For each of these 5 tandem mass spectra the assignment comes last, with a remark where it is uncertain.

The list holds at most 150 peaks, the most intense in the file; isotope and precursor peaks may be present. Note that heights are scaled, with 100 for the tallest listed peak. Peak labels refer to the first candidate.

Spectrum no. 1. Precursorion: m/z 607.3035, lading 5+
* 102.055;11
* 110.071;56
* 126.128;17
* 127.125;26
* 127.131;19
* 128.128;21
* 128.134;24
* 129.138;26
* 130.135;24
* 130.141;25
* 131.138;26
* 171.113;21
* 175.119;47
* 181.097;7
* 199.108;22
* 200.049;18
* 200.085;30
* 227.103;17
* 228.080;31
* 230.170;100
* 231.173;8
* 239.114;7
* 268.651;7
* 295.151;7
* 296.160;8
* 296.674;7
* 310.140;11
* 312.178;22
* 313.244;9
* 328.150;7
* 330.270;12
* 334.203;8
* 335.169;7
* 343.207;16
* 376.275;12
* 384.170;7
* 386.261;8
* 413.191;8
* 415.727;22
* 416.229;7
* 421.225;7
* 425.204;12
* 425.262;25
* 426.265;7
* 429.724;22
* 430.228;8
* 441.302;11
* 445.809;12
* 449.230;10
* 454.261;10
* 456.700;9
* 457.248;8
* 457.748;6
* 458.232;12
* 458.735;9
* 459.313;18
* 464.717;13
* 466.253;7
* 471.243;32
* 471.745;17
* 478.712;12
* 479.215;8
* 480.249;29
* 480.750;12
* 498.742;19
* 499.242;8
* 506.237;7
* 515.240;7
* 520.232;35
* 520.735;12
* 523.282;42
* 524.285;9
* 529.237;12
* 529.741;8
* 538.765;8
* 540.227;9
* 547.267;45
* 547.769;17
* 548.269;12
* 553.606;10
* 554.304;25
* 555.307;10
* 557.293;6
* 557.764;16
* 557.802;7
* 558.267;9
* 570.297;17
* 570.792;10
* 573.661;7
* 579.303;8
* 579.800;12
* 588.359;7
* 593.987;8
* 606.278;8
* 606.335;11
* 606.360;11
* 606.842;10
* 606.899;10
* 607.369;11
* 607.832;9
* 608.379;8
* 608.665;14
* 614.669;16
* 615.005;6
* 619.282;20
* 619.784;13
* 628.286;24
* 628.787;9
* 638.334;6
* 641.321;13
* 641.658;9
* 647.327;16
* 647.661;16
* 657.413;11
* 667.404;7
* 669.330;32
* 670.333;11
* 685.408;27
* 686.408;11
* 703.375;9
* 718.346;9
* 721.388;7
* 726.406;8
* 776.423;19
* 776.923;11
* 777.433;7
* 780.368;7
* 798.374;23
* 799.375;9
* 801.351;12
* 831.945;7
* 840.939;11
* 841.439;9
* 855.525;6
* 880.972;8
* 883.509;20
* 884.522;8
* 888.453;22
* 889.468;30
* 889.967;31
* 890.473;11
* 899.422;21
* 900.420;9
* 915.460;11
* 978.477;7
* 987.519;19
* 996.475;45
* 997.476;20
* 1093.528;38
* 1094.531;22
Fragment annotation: 175.119 (y1+), 312.178 (y2+), 425.262 (y3+), 554.304 (y4+), 669.330 (y5+), 335.169 (y5++), 798.374 (y6+), 899.422 (y7+), 996.475 (y8+), 498.742 (y8++), 1093.528 (y9+), 547.267 (y9++), 776.423 (y11++), 840.939 (y12++), 889.468 (y13++), 454.261 (b2+), 478.712 (b6++), 529.237 (b7++), 628.286 (b9++), 647.327 (b13+++), 295.151 (y2-NH3+), 268.651 (y4-H2O++), 780.368 (y6-H2O+), 523.282 (b3-H3PO4+), 721.388 (b5-H3PO4+), 801.351 (b5-H2O+), 429.724 (b6-H3PO4++), 480.249 (b7-H3PO4++), 520.232 (b7-H2O++), 579.303 (b9-H3PO4++), 619.282 (b9-H2O++), 171.113 (internal PT-CO), 181.097 (internal PT-H2O), 199.108 (internal PT), 227.103 (internal PE), 239.114 (internal TH), 296.160 (internal PTP), 310.140 (internal TPE-H2O), 328.150 (internal TPE), 425.204 (internal PTPE), 441.302 (internal TK(+229.16)-H2O), 459.313 (internal TK(+229.16)), 540.227 (internal PPTED), 588.359 (internal ETK(+229.16)), 685.408 (internal PETK(+229.16)), 883.509 (internal PTPETK(+229.16)), 102.055 (immonium E), 110.071 (immonium H), 230.170 (whole tag), 126.128 (tag reporter), 127.125 (tag reporter), 127.131 (tag reporter), 128.128 (tag reporter), 128.134 (tag reporter), 129.138 (tag reporter), 130.135 (tag reporter), 130.141 (tag reporter), 131.138 (tag reporter), 231.173 (whole tag 13C), 426.265 (y3+ 13C), 430.228 (b6-H3PO4++ 13C), 479.215 (b6++ 13C), 480.750 (b7-H3PO4++ 13C), 499.242 (y8++ 13C), 520.735 (b7-H2O++ 13C), 524.285 (b3-H3PO4+ 13C), 529.741 (b7++ 13C), 547.769 (y9++ 13C), 548.269 (y9++ 13C2), 555.307 (y4+ 13C), 619.784 (b9-H2O++ 13C), 628.787 (b9++ 13C), 647.661 (b13+++ 13C), 670.333 (y5+ 13C), 686.408 (internal PETK(+229.16) 13C), 776.923 (y11++ 13C), 799.375 (y6+ 13C), 841.439 (y12++ 13C), 889.967 (y13++ 13C), 890.473 (y13++ 13C2), 900.420 (y7+ 13C), 997.476 (y8+ 13C), 1094.531 (y9+ 13C)
Rank 1: (+229.16)-SHS(+79.97)PTHTPTPETK(+229.16)PPTEDELHR, probability 0.95
Precursor error: +0.2 ppm

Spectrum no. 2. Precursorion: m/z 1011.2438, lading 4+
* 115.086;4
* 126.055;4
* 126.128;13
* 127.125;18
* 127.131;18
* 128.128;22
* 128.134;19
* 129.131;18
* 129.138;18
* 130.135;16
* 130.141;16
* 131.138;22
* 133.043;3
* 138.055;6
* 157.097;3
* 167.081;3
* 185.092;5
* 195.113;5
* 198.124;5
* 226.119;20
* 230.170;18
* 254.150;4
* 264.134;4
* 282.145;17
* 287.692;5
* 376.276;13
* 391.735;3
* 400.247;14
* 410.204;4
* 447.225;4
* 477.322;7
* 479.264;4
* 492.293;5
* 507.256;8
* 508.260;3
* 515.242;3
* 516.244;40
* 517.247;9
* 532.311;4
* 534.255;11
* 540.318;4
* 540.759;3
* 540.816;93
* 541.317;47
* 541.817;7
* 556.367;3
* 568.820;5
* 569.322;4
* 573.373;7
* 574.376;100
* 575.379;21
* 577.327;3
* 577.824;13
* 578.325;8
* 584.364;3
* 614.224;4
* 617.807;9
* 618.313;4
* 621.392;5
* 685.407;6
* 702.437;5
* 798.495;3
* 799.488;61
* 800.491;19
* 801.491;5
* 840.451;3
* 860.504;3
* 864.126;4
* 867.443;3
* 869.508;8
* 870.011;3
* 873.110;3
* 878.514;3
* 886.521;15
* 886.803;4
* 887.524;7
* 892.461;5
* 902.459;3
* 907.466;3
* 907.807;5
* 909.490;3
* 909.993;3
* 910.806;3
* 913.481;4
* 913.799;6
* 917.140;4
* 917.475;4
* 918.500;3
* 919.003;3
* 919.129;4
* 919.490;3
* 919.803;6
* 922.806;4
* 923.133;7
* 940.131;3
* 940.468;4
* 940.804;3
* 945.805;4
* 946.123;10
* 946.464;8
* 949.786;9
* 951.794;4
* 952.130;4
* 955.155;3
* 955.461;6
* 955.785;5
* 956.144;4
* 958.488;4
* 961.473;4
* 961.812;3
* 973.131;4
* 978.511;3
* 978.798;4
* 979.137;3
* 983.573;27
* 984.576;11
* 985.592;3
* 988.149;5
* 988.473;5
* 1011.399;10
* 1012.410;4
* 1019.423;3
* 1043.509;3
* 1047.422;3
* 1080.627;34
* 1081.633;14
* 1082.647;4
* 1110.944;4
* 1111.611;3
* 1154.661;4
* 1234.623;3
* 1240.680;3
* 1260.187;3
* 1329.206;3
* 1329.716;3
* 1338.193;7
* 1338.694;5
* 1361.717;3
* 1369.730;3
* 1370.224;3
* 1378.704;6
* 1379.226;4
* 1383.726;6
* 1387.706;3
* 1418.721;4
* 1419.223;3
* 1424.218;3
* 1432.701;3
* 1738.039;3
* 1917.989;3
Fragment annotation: 376.276 (y1+), 477.322 (y2+), 574.376 (y3+), 287.692 (y3++), 702.437 (y4+), 799.488 (y5+), 400.247 (y5++), 886.521 (y6+), 983.573 (y7+), 492.293 (y7++), 1080.627 (y8+), 540.816 (y8++), 447.225 (b2+), 614.224 (b3+), 556.367 (y3-H2O+), 685.407 (y4-NH3+), 391.735 (y5-NH3++), 516.244 (b3-H3PO4+), 617.807 (b7-H3PO4++), 909.490 (b10-H3PO4++), 157.097 (internal PS-CO), 167.081 (internal PS-H2O), 185.092 (internal PS), 195.113 (internal PP), 198.124 (internal PQ-CO), 226.119 (internal PQ), 264.134 (internal PPS-H2O), 282.145 (internal PPS), 410.204 (internal PPQS), 507.256 (internal PPSPQ), 584.364 (internal PEK(+229.16)), 133.043 (immonium C(cam)), 230.170 (whole tag), 126.128 (tag reporter), 127.125 (tag reporter), 127.131 (tag reporter), 128.128 (tag reporter), 128.134 (tag reporter), 129.131 (tag reporter), 129.138 (tag reporter), 130.135 (tag reporter), 130.141 (tag reporter), 131.138 (tag reporter), 508.260 (internal PPSPQ 13C), 517.247 (b3-H3PO4+ 13C), 541.317 (y8++ 13C), 541.817 (y8++ 13C2), 575.379 (y3+ 13C), 618.313 (b7-H3PO4++ 13C), 800.491 (y5+ 13C), 801.491 (y5+ 13C2), 887.524 (y6+ 13C), 909.993 (b10-H3PO4++ 13C), 984.576 (y7+ 13C), 1081.633 (y8+ 13C)
Rank 1: (+229.16)-GC(+57.02)S(+79.97)PPK(+229.16)S(+79.97)PEK(+229.16)PPQSSSSESC(+57.02)PPSPQPTK(+229.16), probability 0.45; or (+229.16)-GC(+57.02)S(+79.97)PPK(+229.16)SPEK(+229.16)PPQS(+79.97)SSSESC(+57.02)PPSPQPTK(+229.16), probability 0.05; or (+229.16)-GC(+57.02)S(+79.97)PPK(+229.16)SPEK(+229.16)PPQSS(+79.97)SSESC(+57.02)PPSPQPTK(+229.16), probability 0.05; or (+229.16)-GC(+57.02)S(+79.97)PPK(+229.16)SPEK(+229.16)PPQSSSS(+79.97)ESC(+57.02)PPSPQPTK(+229.16), probability 0.05
Too few site-determining ions to place the modification firmly.

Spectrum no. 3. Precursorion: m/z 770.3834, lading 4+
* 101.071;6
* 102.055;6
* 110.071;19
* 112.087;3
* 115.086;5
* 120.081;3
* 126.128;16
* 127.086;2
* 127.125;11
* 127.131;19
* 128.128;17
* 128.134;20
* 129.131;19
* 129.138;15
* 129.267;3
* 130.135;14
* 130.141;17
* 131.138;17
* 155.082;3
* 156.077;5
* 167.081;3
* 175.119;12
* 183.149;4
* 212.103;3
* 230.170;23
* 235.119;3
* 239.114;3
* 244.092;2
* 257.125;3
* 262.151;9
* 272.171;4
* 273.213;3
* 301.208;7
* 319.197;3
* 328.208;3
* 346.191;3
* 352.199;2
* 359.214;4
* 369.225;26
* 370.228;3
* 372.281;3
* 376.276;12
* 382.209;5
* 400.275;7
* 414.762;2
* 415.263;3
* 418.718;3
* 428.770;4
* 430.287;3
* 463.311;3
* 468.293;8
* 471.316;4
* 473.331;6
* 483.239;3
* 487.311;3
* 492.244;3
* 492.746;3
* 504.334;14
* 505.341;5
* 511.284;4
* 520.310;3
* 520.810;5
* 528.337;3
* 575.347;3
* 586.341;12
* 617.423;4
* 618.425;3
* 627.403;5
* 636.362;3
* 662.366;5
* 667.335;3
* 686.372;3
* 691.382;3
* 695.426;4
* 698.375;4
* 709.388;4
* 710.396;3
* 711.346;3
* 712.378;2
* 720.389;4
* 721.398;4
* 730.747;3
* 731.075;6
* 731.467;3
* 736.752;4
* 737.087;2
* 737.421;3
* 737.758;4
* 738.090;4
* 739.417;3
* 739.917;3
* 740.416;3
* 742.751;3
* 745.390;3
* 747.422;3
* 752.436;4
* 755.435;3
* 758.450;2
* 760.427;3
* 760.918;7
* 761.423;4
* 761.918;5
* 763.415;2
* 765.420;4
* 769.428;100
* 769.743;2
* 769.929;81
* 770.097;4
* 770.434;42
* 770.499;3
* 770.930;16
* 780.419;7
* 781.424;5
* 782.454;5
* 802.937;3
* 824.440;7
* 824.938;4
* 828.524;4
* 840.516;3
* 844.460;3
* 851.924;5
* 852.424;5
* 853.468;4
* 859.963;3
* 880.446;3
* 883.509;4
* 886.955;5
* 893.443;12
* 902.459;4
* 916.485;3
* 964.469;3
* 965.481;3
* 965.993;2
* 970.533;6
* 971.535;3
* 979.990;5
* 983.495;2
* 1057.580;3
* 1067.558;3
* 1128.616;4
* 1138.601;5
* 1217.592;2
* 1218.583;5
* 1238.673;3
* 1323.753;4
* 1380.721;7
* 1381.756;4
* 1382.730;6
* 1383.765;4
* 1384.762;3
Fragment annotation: 175.119 (y1+), 272.171 (y2+), 369.225 (y3+), 468.293 (y4+), 695.426 (y6+), 782.454 (y7+), 883.509 (y8+), 970.533 (y9+), 1057.580 (y10+), 1128.616 (y11+), 880.446 (y18++), 430.287 (b2+), 851.924 (b15++), 902.459 (b16++), 352.199 (y3-NH3+), 765.420 (y7-NH3+), 586.341 (b4-H3PO4+), 802.937 (b15-H3PO4++), 853.468 (b16-H3PO4++), 893.443 (b16-H2O++), 112.087 (immonium R-NH3), 230.170 (whole tag), 126.128 (tag reporter), 127.125 (tag reporter), 127.131 (tag reporter), 128.128 (tag reporter), 128.134 (tag reporter), 129.131 (tag reporter), 129.138 (tag reporter), 130.135 (tag reporter), 130.141 (tag reporter), 131.138 (tag reporter), 370.228 (y3+ 13C), 852.424 (b15++ 13C), 971.535 (y9+ 13C)
Rank 1: (+229.16)-TVSS(+79.97)PPTSPRPGSAATM(+15.99)ASSTSNIVPPR, probability 0.70; or (+229.16)-TVS(+79.97)SPPTSPRPGSAATM(+15.99)ASSTSNIVPPR, probability 0.20
Too few site-determining ions to place the modification firmly.

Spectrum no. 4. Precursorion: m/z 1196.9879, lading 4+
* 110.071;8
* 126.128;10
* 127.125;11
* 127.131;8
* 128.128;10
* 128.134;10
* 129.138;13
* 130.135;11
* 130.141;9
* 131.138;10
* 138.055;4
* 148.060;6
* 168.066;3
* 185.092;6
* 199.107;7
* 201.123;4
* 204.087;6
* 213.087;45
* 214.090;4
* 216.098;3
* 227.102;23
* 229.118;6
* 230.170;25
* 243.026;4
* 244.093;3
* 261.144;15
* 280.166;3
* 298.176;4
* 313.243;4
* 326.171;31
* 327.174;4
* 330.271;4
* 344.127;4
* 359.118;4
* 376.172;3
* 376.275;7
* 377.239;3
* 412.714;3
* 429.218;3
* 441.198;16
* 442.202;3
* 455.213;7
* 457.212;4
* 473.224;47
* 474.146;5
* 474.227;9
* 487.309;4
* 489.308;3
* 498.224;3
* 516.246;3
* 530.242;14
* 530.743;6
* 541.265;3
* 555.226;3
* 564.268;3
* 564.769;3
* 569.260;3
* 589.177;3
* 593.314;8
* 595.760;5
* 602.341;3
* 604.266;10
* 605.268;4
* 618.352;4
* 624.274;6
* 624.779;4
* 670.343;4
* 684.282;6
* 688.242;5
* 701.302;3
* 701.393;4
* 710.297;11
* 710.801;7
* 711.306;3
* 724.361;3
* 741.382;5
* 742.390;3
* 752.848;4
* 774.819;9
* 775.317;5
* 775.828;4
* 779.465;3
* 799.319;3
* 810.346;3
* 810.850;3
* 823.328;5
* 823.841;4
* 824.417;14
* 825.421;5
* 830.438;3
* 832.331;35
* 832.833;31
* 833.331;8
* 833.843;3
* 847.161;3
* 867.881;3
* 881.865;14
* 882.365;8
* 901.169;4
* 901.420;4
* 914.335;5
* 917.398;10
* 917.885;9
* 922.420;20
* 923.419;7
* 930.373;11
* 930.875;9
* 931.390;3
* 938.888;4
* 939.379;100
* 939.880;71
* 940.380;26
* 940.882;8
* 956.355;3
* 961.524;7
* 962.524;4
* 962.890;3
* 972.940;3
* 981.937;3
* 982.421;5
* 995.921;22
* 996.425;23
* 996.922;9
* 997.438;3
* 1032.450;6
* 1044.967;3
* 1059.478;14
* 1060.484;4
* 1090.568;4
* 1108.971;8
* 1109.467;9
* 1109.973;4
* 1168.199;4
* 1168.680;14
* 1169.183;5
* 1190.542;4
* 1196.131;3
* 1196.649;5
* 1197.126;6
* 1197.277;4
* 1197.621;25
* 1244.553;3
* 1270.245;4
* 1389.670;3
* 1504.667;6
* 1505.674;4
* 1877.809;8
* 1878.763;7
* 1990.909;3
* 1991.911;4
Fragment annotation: 148.060 (y1+), 261.144 (y2+), 376.172 (y3+), 473.224 (y4+), 604.266 (y5+), 961.524 (y6+), 1090.568 (y7+), 377.239 (b1+), 593.314 (b3+), 724.361 (b4+), 455.213 (y4-H2O+), 1504.667 (y11-H3PO4+), 922.420 (b6-CH4SO+), 1059.478 (b7-CH4SO+), 110.071 (immonium H), 230.170 (whole tag), 126.128 (tag reporter), 127.125 (tag reporter), 127.131 (tag reporter), 128.128 (tag reporter), 128.134 (tag reporter), 129.138 (tag reporter), 130.135 (tag reporter), 130.141 (tag reporter), 131.138 (tag reporter), 474.227 (y4+ 13C), 605.268 (y5+ 13C), 923.419 (b6-CH4SO+ 13C), 962.524 (y6+ 13C), 1060.484 (b7-CH4SO+ 13C), 1505.674 (y11-H3PO4+ 13C)
Rank 1: (+229.16)-FSEMM(+15.99)DHMGGDEDVDLPEVDGADDDSQDS(+79.97)DDEK(+229.16)MPDLE, probability 0.55; or (+229.16)-FSEMMDHM(+15.99)GGDEDVDLPEVDGADDDSQDS(+79.97)DDEK(+229.16)MPDLE, probability 0.20; or (+229.16)-FSEMM(+15.99)DHMGGDEDVDLPEVDGADDDS(+79.97)QDSDDEK(+229.16)MPDLE, probability 0.10; or (+229.16)-FSEM(+15.99)MDHMGGDEDVDLPEVDGADDDSQDS(+79.97)DDEK(+229.16)MPDLE, probability 0.05
Too few site-determining ions to place the modification firmly.

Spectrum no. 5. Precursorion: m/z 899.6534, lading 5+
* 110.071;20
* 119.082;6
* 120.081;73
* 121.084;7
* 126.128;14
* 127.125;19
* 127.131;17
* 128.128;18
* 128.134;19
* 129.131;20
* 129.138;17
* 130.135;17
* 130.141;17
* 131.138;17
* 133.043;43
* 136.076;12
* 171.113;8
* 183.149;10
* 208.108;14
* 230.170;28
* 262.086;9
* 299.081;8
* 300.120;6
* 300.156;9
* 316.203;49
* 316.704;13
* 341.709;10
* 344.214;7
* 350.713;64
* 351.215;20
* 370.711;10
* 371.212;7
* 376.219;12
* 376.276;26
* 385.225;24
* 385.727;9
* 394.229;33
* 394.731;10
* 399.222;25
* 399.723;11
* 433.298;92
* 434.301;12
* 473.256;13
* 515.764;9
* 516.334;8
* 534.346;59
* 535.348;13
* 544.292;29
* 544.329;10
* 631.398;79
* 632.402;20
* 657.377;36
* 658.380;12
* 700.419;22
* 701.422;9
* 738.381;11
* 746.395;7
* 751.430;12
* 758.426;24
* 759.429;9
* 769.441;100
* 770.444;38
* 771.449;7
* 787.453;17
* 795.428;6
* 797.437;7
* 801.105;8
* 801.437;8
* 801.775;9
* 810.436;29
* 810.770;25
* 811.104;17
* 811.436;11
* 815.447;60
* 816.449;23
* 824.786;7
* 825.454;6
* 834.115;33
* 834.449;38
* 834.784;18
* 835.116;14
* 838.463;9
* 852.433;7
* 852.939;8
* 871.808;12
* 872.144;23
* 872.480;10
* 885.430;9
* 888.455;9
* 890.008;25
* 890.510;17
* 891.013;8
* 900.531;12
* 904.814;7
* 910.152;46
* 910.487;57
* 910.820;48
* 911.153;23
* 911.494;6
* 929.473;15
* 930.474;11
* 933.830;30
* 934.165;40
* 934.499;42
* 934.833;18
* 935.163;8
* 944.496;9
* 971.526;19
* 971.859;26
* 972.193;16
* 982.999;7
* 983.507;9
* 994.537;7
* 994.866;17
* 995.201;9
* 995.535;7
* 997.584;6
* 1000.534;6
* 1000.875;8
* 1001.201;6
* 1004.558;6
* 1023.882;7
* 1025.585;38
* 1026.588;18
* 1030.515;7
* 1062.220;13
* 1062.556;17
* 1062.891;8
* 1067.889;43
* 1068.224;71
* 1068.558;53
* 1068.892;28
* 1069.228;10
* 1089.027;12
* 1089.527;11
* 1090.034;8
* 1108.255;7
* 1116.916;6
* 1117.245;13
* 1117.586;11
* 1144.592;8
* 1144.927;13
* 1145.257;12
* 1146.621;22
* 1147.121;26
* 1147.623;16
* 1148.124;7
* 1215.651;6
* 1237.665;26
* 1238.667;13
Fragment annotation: 376.276 (y1+), 433.298 (y2+), 534.346 (y3+), 631.398 (y4+), 316.203 (y4++), 885.430 (y6+), 344.214 (b1+), 473.256 (b2+), 544.292 (b3+), 657.377 (b4+), 758.426 (b5+), 815.447 (b6+), 1025.585 (b8+), 1237.665 (b10+), 890.008 (b13++), 1146.621 (b18++), 810.436 (b19+++), 834.115 (b20+++), 871.808 (b21+++), 910.152 (b22+++), 933.830 (b23+++), 971.526 (b24+++), 1000.534 (b25+++), 1067.889 (b27+++), 1116.916 (b28+++), 516.334 (y3-H2O+), 700.419 (y5-H3PO4+), 350.713 (y5-H3PO4++), 787.453 (y6-H3PO4+), 394.229 (y6-H3PO4++), 797.437 (b6-H2O+), 997.584 (a8+), 171.113 (internal GI), 262.086 (internal TC(+57.02)), 300.120 (internal PDS), 300.156 (internal AID), 110.071 (immonium H), 120.081 (immonium F), 133.043 (immonium C(cam)), 230.170 (whole tag), 126.128 (tag reporter), 127.125 (tag reporter), 127.131 (tag reporter), 128.128 (tag reporter), 128.134 (tag reporter), 129.131 (tag reporter), 129.138 (tag reporter), 130.135 (tag reporter), 130.141 (tag reporter), 131.138 (tag reporter), 121.084 (immonium F 13C), 316.704 (y4++ 13C), 351.215 (y5-H3PO4++ 13C), 394.731 (y6-H3PO4++ 13C), 434.301 (y2+ 13C), 535.348 (y3+ 13C), 632.402 (y4+ 13C), 658.380 (b4+ 13C), 701.422 (y5-H3PO4+ 13C), 759.429 (b5+ 13C), 810.770 (b19+++ 13C), 811.104 (b19+++ 13C2), 811.436 (b19+++ 13C3), 816.449 (b6+ 13C), 834.449 (b20+++ 13C), 834.784 (b20+++ 13C2), 835.116 (b20+++ 13C3), 872.144 (b21+++ 13C), 872.480 (b21+++ 13C2), 890.510 (b13++ 13C), 891.013 (b13++ 13C2), 910.487 (b22+++ 13C), 910.820 (b22+++ 13C2), 911.153 (b22+++ 13C3), 934.165 (b23+++ 13C), 934.499 (b23+++ 13C2), 934.833 (b23+++ 13C3), 971.859 (b24+++ 13C), 972.193 (b24+++ 13C2), 1000.875 (b25+++ 13C), 1001.201 (b25+++ 13C2), 1026.588 (b8+ 13C), 1068.224 (b27+++ 13C), 1068.558 (b27+++ 13C2), 1068.892 (b27+++ 13C3), 1117.245 (b28+++ 13C), 1117.586 (b28+++ 13C2), 1147.121 (b18++ 13C), 1147.623 (b18++ 13C2), 1148.124 (b18++ 13C3), 1238.667 (b10+ 13C)
Rank 1: (+229.16)-NEAITGPLPDSPK(+229.16)PMGIDHAIDALSSDFTC(+57.02)SS(+79.97)PTGK(+229.16), probability 0.95
Precursor error: +4.5 ppm

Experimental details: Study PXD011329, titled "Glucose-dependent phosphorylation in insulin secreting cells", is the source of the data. Organism: Rattus norvegicus. The protein sample was treated with trypsin for digestion. Instrument of acquisition: LTQ Orbitrap Elite.